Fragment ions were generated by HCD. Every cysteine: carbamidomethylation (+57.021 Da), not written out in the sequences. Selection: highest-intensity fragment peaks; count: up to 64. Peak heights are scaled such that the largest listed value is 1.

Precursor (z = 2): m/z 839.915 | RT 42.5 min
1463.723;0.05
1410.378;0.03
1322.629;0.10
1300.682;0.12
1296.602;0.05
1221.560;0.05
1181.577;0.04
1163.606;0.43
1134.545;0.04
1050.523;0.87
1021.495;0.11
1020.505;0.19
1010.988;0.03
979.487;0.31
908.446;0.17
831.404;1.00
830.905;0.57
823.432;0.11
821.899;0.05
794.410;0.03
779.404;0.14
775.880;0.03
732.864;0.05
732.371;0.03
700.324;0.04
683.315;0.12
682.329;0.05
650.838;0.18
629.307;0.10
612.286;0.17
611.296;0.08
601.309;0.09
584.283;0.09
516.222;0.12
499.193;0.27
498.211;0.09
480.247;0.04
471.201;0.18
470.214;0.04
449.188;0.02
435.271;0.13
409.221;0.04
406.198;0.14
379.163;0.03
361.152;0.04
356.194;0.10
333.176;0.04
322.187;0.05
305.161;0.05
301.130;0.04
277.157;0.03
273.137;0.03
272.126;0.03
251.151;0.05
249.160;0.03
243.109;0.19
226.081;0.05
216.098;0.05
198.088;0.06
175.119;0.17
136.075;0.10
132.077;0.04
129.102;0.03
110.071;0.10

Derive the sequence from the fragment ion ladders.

Precursor at m/z 839.915 and 2+, hence neutral mass 1677.815 Da.

Take water plus a proton (19.018) as the start and read the y series from the C-terminus:
y1 175.119: +156.101 = R
y2 322.187: +147.068 = F
y3 409.221: +87.034 = S
y(n) 779.404: +370.183 = a stretch of undetermined residues
y(n) 908.446: +129.042 = E
y(n) 979.487: +71.041 = A
y(n) 1050.523: +71.036 = A
y(n) 1163.606: +113.083 = L/I
y(n) 1300.682: +137.076 = H
Going from the last y ion to the whole peptide (MH+): 378.14 = a stretch of undetermined residues

b ladder from the N-terminus, baseline proton = 1.007:
b2 216.098: +215.091 = a gap consistent with N + T, or Q + S
b3 379.163: +163.065 = Y
b4 516.222: +137.059 = H
b5 629.307: +113.085 = L/I

From these steps alone: [215.091]YHLAAE[370.183]SFR. L = Leu or Ile.

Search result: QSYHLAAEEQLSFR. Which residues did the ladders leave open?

QS weighs 215.091, for the gap of 215.091.
EQL weighs 370.185, for the gap of 370.183.
The whole peptide comes to 1677.811 Da, against 1677.815 measured.

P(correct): 99%
Fragment annotation:
110.07 Imm-H
136.08 Imm-Y
175.12 y1
198.09 b2-H2O
216.10 b2
251.15 internal-HL
272.13 internal-AAE
273.14 internal-YH-CO
301.13 internal-YH
305.16 y2-NH3
322.19 y2
361.15 b3-H2O
379.16 b3
409.22 y3
498.21 b4-H2O
499.19 b4-NH3
516.22 b4
601.31 a5
611.30 b5-H2O
612.29 b5-NH3
629.31 b5
650.84 y11++
682.33 b6-H2O
683.32 b6-NH3
732.37 y12++
775.88 y13++
779.40 y6
830.91 p-H2O++
831.40 p-NH3++
908.45 y7
979.49 y8
1050.52 y9
1163.61 y10
1300.68 y11
1463.72 y12